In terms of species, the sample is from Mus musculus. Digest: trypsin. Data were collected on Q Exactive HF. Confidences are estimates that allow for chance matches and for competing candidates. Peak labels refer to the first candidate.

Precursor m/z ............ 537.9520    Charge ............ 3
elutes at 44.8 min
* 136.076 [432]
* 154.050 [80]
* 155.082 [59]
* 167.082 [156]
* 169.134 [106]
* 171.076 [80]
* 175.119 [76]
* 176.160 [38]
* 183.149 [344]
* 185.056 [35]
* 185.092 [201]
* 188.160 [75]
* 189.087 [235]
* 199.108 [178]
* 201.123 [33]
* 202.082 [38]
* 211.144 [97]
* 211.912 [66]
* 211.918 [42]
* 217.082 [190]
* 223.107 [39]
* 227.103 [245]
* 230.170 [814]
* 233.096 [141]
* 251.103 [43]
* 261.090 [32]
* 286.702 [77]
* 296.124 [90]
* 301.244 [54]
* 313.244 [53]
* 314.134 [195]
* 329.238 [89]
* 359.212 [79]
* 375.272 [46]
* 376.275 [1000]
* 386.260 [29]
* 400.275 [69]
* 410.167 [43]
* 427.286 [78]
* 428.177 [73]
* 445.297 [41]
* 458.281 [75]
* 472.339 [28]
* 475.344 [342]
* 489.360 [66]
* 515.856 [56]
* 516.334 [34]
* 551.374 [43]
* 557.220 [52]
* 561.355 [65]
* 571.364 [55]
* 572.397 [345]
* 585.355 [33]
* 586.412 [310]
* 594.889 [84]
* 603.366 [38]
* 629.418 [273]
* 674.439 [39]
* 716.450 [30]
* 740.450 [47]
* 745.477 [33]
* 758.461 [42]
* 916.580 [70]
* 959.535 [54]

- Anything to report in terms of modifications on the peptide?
  Yes. To report: a TMT 6/10/11-plex tag on K13.

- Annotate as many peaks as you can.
  - 376.275: y1 +K(+229.16)
- 475.344: y2 +V
- 572.397: y3 +P
- 286.702: y3++
- 629.418: y4 +G
- 758.461: y5 +E
- 959.535: y7 +SN
- 217.082: b2 +SE
- 314.134: b3 +P
- 740.450: y5-H2O
- 296.124: b3-H2O
- 189.087: a2
- 428.177: internal PESN
- 557.220: internal PESNE
- 230.170: whole tag

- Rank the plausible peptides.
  {"SEPIPESNEGPVK(+229.16)": 0.99}

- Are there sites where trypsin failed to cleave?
  Missed sites: 0.

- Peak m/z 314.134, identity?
  m/z 314.134 is b3: the first 3 residues (SEP), charge 1+.

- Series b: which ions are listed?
  b2 and b3.